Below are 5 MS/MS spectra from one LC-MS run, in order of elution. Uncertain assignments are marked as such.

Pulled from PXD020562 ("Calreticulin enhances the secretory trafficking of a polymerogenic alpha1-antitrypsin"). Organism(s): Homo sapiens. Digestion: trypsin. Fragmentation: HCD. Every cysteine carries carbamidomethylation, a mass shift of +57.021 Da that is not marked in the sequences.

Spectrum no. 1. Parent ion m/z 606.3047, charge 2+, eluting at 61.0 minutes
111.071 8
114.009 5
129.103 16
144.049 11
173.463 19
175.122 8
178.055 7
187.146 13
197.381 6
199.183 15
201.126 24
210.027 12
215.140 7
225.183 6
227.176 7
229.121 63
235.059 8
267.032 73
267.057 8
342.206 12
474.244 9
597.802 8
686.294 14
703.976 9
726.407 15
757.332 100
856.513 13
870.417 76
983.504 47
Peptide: VEIIAN[Ammonia-loss]DQGNR [0.50] / VEILAN[Ammonia-loss]DQGNR [0.10] / VEIIANDQGN[Ammonia-loss]R [0.05]
Labelled peaks (top candidate): y(1) 175.122 | II-CO internal 199.183 | a(2) 201.126 | II internal 227.176 | b(2) 229.121 | b(3) 342.206 | y(4) 474.244 | prec-NH3++ 597.802 | y(6) 686.294 | y(7) 757.332 | y(8) 870.417 | y(9) 983.504

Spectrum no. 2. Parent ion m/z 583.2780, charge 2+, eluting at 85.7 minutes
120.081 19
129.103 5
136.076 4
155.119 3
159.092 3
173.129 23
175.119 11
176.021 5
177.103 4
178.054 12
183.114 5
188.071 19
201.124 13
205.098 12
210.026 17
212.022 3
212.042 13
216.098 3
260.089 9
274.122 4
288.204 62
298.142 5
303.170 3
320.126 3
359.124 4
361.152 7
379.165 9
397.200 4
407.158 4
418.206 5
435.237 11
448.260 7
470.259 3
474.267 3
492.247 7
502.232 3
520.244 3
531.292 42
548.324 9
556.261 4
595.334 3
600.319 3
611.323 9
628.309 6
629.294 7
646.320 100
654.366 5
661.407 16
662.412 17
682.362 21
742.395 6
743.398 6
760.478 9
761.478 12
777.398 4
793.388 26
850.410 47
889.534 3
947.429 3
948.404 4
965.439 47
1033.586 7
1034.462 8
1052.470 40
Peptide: LSDGFN[Deamidated]GADLR [0.99]
Modified residues: deamidation on N6
Intensity explained: 66%
Bonds covered: 9 of 10
Order not fixed by the main ion series: A8-D9
Labelled peaks: immonium F 120.081 | a(2) 173.129 | y(1) 175.119 | GF-CO internal 177.103 | b(2)-H2O 183.114 | b(2) 201.124 | GF internal 205.098 | SDG internal 260.089 | y(2) 288.204 | b(3)-H2O 298.142 | DGF internal 320.126 | N[Deamidated]GAD internal 359.124 | y(7)++ 397.200 | SDGF internal 407.158 | y(4) 474.267 | a(5) 492.247 | b(5)-H2O 502.232 | b(5) 520.244 | y(5) 531.292 | y(6)-H2O 628.309 | y(6)-NH3 629.294 | y(6) 646.320 | y(7) 793.388 | y(8) 850.410 | y(9)-H2O 947.429 | y(9)-NH3 948.404 | y(9) 965.439 | y(10)-H2O 1034.462 | y(10) 1052.470

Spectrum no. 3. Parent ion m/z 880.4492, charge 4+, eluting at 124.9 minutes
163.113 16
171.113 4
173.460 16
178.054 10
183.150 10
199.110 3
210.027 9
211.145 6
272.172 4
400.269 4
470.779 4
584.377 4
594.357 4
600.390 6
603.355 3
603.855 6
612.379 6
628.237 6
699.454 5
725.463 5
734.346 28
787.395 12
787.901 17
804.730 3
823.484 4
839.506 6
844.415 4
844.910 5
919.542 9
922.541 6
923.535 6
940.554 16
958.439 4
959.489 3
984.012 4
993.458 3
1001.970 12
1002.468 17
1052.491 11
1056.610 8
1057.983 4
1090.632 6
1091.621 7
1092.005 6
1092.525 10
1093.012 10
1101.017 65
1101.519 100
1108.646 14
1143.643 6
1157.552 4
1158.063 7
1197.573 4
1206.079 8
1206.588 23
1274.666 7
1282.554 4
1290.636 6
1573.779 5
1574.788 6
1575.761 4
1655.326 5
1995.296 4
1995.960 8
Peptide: unassigned

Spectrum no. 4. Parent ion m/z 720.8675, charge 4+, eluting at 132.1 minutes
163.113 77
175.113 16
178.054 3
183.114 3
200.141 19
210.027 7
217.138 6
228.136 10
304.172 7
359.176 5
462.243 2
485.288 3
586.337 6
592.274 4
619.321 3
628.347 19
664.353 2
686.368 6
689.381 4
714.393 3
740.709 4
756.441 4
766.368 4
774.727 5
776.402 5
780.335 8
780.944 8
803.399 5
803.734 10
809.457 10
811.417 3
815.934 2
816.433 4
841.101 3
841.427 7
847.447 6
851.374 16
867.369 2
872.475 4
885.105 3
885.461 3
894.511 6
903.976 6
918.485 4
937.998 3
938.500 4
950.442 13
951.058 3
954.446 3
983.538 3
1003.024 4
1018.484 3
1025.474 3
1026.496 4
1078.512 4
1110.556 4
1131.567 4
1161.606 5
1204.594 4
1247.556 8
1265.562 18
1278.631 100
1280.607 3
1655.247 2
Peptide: NLMLSTSEEMIEKEFNNIKPGAVER picked at isotope +1 [0.90]
Modified residues: none
Intensity explained: 20%
Bonds covered: 9 of 24
Order not fixed by the main ion series: N1-L2, S5-T6, S7-E9, E12-I18, P20-R25
Labelled peaks: a(2) 200.141 | b(2) 228.136 | b(3) 359.176 | y(6) 628.347 | y(19)+++ 740.709 | y(7) 756.441 | y(21)+++ 803.399 | y(21)+++ 13C 803.734 | y(14)++ 815.934 | y(14)++ 13C 816.433 | y(22)+++ 841.101 | y(15)++ 872.475 | y(16)++ 937.998 | y(16)++ 13C 938.500 | y(19)++ 1110.556 | y(21)++ 1204.594

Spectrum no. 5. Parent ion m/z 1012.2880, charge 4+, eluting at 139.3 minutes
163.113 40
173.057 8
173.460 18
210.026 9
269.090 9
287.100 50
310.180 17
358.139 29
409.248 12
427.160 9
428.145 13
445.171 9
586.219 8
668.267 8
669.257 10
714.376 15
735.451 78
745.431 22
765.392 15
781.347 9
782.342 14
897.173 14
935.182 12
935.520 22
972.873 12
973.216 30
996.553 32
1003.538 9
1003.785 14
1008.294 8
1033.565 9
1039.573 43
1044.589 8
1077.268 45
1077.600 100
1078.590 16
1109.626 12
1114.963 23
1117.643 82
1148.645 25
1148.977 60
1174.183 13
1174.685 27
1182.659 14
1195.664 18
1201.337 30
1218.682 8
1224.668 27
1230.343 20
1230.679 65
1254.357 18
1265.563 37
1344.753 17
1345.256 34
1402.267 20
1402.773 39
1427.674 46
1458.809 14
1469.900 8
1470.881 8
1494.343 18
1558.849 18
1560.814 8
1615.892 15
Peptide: no confident match